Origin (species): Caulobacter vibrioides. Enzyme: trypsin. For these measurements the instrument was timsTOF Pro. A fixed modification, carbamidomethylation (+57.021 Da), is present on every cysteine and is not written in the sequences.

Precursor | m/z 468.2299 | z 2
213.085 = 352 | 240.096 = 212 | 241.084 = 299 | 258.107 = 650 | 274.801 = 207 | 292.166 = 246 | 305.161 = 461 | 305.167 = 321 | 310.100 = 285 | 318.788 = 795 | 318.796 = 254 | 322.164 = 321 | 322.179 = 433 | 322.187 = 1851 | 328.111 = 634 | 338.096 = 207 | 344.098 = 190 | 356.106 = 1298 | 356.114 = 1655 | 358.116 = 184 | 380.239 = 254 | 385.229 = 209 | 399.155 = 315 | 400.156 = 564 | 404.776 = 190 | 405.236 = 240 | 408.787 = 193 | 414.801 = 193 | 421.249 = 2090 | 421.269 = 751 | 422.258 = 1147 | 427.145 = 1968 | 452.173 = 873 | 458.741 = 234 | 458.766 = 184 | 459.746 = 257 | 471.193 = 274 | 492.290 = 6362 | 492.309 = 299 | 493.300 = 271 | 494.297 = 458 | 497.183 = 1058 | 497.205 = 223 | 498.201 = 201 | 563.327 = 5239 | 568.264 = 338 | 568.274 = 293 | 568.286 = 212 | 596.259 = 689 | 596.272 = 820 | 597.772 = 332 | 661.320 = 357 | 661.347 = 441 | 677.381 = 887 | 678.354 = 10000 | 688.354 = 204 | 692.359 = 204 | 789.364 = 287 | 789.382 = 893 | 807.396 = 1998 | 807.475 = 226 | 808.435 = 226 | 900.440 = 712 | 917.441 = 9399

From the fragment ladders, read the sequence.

For the precursor at m/z 468.2299 in charge state 2+, the neutral mass is 934.445 Da.

y series, read from the C-terminus, starting from water plus a proton (19.018):
y2 322.187: +303.169 = a gap that may be F + R (this step gives no order)
y3 421.249: +99.062 = V
y4 492.290: +71.041 = A
y5 563.327: +71.037 = A
y6 678.354: +115.027 = D
y7 807.396: +129.042 = E
MH+ - last y ion: 128.06 = Q

Combined: QEDAAV{303.169}. These steps give only the mass of each gap.

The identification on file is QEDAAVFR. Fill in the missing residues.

303.169 = FR (calculated 303.170)
Total: 934.451 Da calculated, 934.445 Da from the precursor.

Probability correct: 99%
Annotation: 240.096 (b2-H2O); 241.084 (b2-NH3); 258.107 (b2); 305.161 (y2-NH3); 322.187 (y2); 356.106 (b3-NH3); 421.249 (y3); 427.145 (b4-NH3); 492.290 (y4); 563.327 (y5); 596.259 (b6-H2O); 661.320 (y6-NH3); 678.354 (y6); 789.382 (y7-H2O); 807.396 (y7)